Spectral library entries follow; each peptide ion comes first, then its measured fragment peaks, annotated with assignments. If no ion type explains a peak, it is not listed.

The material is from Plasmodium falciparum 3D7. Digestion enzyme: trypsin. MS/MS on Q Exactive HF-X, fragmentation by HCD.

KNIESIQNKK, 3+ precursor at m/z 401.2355
(84.082 100) <K-NH3 immonium>,
(86.097 93) <L/I immonium>,
(102.056 14) <E immonium>,
(129.103 75) <y1-H2O>,
(130.087 11) <y1-NH3>,
(147.113 18) <y1>,
(200.140 22) <internal NI-CO>,
(226.119 16) <b2-NH3>,
(228.135 7) <internal NI>,
(243.143 5) <b2>,
(275.210 8) <y2>,
(339.206 6) <b3-NH3>,
(356.232 5) <b3>,
(389.253 14) <y3>,
(468.245 6) <b4-NH3>,
(499.305 7) <y4-H2O>,
(500.286 24) <y4-NH3>,
(517.311 16) <y4>,
(554.296 8) <b5-H2O>,
(555.286 9) <b5-NH3>,
(572.308 12) <b5>,
(630.400 6) <y5>,
(717.429 8) <y6>,
(846.475 9) <y7>
How sure: 0.99

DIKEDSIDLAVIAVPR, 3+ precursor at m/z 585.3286
(175.120 18) <y1>,
(185.165 22) <internal VI-CO>,
(201.124 33) <a2>,
(213.160 9) <internal VI>,
(229.119 11) <b2>,
(255.146 30) <y2-NH3>,
(272.173 25) <y2>,
(300.155 5) <internal DLA>,
(371.241 34) <y3>,
(442.279 93) <y4>,
(486.255 6) <b4>,
(555.363 100) <y5>,
(601.288 9) <b5>,
(654.435 56) <y6>,
(670.304 6) <b6-H2O>,
(688.314 16) <b6>,
(725.469 30) <y7>,
(801.403 11) <b7>,
(898.418 5) <b8-H2O>,
(916.428 68) <b8>,
(1029.500 6) <b9>,
(1100.546 13) <b10>,
(1199.601 5) <b11>
How sure: 0.99

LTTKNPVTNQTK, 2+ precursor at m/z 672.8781
(129.103 100) <y1-H2O>,
(147.114 18) <y1>,
(187.145 21) <a2>,
(197.129 14) <b2-H2O>,
(215.140 16) <b2>,
(230.151 44) <y2-H2O>,
(248.162 18) <y2>,
(298.176 20) <b3-H2O>,
(326.183 7) <internal TKN-H2O>,
(344.195 7) <internal TKN>,
(490.267 8) <y4>,
(541.305 8) <b5-NH3>,
(558.334 31) <b5>,
(591.311 21) <y5>,
(770.401 6) <y7-NH3>,
(787.432 97) <y7>,
(884.447 8) <y8-NH3>,
(901.476 58) <y8>,
(1029.566 9) <y9>,
(1130.629 11) <y10>
How sure: 0.99

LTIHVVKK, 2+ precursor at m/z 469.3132
(72.082 90) <V immonium>,
(74.061 11) <T immonium>,
(84.082 55) <K-NH3 immonium>,
(86.097 100) <L/I immonium>,
(110.072 34) <H immonium>,
(129.103 82) <y1-H2O>,
(130.087 38) <y1-NH3>,
(147.113 42) <y1>,
(187.145 44) <a2>,
(215.138 24) <b2>,
(237.134 9) <internal HV>,
(275.206 13) <y2>,
(352.198 15) <internal TIH>,
(465.279 9) <b4>,
(473.344 16) <y4>,
(564.349 10) <b5>,
(610.399 21) <y5>,
(723.495 13) <y6>,
(824.533 8) <y7>
How sure: 0.99

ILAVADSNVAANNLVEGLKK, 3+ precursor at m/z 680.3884
(147.113 33) <y1>,
(199.181 100) <a2>,
(227.176 76) <b2>,
(298.214 35) <b3>,
(445.313 13) <y4>,
(574.360 16) <y5>,
(673.425 14) <y6>,
(821.945 16) <y16(2+)>,
(906.984 24) <y18(2+)>,
(1014.604 21) <y9>,
(1085.632 35) <y10>,
(1156.673 69) <y11>,
(1255.745 14) <y12>,
(1369.790 9) <y13>,
(1456.819 4) <y14>
How sure: 0.99

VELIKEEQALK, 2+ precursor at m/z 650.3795
(129.103 100) <y1-H2O>,
(147.113 54) <y1>,
(201.124 29) <a2>,
(229.119 50) <b2>,
(342.203 21) <b3>,
(536.326 12) <y9(2+)>,
(845.473 26) <y7>,
(958.550 6) <y8>,
(1040.573 6) <b9>,
(1071.635 8) <y9>
How sure: 0.99